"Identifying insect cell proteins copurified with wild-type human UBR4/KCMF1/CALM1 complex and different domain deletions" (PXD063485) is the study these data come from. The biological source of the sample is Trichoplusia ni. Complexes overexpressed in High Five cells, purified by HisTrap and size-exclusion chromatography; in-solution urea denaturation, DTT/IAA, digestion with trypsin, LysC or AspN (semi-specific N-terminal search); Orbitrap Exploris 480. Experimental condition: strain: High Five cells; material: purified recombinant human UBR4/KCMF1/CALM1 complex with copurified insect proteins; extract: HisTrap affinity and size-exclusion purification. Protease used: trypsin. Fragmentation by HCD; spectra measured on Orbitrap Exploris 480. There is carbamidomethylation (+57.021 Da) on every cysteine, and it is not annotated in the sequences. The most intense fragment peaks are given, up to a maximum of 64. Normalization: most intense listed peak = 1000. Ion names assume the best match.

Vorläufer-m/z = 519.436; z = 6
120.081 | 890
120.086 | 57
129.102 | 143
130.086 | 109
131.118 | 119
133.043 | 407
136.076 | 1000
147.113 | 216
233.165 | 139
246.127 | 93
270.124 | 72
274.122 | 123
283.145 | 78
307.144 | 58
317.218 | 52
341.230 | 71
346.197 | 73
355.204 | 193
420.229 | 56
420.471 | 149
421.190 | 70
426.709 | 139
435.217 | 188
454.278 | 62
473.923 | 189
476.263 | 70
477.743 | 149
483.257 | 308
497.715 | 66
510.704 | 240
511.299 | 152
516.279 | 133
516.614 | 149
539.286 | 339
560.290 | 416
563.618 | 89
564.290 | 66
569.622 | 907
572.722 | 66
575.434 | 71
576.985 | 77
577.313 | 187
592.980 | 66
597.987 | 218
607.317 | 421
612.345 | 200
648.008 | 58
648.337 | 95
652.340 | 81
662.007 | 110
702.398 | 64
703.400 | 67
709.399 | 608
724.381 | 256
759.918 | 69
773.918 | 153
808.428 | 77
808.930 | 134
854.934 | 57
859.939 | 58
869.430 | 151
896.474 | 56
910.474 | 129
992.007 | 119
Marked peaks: 147.113: y(1) +K; 317.218: y(3) +GL; 454.278: y(4) +H; 511.299: y(5) +G; 612.345: y(6) +T; 709.399: y(7) +P; 355.204: y(7)^2+; 869.430: y(8) +C; 435.217: y(8)^2+; 341.230: b(3) +RAL; 702.398: b(6) +PTY; 420.229: b(7)^2+ +H; 477.743: b(8)^2+ +D; 724.381: b(12)^2+; 483.257: b(12)^3+; 773.918: b(13)^2+ +V; 516.279: b(13)^3+; 569.622: b(14)^3+ +C; 910.474: b(15)^2+ +L; 607.317: b(15)^3+; 992.007: b(16)^2+ +Y; 129.102: y(1)-H2O; 130.086: y(1)-NH3; 346.197: y(7)-H2O^2+; 426.709: y(8)-NH3^2+; 246.127: int(CL-CO); 274.122: int(CL); 421.190: int(FIC); 120.081: imm F; 133.043: imm C(cam); 136.076: imm Y; 516.614: b(13)^3+ iso1
Leading candidate: RALPTYHDSRLHVCLYFICPTGHGLK
Match confidence: 99%
Mods: only the fixed ones
Matched intensity: 68%